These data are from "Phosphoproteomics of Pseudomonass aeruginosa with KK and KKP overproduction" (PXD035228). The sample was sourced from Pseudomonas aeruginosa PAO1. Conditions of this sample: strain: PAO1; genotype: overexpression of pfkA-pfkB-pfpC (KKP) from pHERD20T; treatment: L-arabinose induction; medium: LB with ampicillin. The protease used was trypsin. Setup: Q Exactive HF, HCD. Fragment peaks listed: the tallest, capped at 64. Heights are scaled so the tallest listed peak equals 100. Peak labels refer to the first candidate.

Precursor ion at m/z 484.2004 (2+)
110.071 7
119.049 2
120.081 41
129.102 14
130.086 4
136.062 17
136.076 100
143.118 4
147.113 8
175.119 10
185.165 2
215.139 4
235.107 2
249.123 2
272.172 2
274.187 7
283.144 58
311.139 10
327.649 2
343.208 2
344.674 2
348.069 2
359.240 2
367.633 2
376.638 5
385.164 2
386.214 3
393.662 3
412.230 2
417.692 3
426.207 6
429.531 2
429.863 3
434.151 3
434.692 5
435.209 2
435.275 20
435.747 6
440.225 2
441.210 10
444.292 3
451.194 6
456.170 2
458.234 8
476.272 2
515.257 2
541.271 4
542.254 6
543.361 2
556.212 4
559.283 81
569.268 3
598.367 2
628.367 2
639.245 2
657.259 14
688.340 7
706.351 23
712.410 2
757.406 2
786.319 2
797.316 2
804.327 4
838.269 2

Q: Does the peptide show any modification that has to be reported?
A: Yes, it is modified: phosphorylation on S5.

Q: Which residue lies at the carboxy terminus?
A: Arginine, written R.

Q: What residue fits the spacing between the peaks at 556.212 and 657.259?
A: The distance between the peaks is 101.047, which fits the residue mass of threonine (T), 101.048.

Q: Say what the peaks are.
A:
y1 +R: 175.119
y2 +V: 274.187
y4 +DS[Phospho]: 556.212
y5 +T: 657.259
y6 +F: 804.327
b2 +YF: 311.139
y3-H3PO4: 343.208
y4-H3PO4: 458.234
y5-H3PO4: 559.283
y5-H2O: 639.245
y6-H3PO4: 706.351
y6-H2O: 786.319
y6-H2O++: 393.662
a2: 283.144
p-H3PO4++: 435.209
internal FT: 249.123
imm. F: 120.081
imm. Y: 136.076

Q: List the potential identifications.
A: YFTDS[Phospho]VR
Confidence in the match: almost certain